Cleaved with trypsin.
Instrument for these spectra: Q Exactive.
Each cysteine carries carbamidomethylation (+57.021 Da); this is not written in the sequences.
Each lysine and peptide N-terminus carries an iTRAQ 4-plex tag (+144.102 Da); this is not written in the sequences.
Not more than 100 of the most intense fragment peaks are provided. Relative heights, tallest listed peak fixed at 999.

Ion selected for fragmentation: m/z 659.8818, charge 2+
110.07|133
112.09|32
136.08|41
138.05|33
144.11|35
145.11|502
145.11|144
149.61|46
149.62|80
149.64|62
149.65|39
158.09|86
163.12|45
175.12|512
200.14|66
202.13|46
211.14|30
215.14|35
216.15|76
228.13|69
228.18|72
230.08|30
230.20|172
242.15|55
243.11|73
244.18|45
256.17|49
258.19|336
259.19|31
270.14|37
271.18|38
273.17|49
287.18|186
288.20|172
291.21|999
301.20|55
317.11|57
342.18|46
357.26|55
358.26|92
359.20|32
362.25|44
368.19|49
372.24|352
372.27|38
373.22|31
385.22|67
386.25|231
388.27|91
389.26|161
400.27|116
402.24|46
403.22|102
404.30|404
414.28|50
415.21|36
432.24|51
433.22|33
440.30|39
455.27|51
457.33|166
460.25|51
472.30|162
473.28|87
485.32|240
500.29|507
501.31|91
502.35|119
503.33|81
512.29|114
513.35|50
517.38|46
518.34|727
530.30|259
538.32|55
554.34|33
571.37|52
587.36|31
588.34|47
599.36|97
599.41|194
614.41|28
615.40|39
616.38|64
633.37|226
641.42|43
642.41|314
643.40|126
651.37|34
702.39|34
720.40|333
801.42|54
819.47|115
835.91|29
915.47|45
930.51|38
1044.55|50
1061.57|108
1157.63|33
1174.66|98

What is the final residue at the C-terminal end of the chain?
K, lysine.

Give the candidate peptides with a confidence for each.
LNQVSN[Deamidated]NIK (confident, 99%)

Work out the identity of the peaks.
291.21 is y1; 404.30 is y2; 518.34 is y3; 633.37 is y4; 720.40 is y5; 819.47 is y6; 1061.57 is y8; 258.19 is b1; 372.24 is b2; 500.29 is b3; 599.36 is b4; 801.42 is b6; 915.47 is b7; 501.31 is y3-NH3; 702.39 is y5-H2O; 930.51 is y7-NH3; 1044.55 is y8-NH3; 230.20 is a1; 472.30 is a3; 571.37 is a4; 651.37 is precursor-NH3++; 200.14 is int. QV-CO; 228.13 is int. QV; 230.08 is int. N[Deamidated]N; 243.11 is int. NQ; 317.11 is int. SN[Deamidated]N; 342.18 is int. NQV; 145.11 is intact tag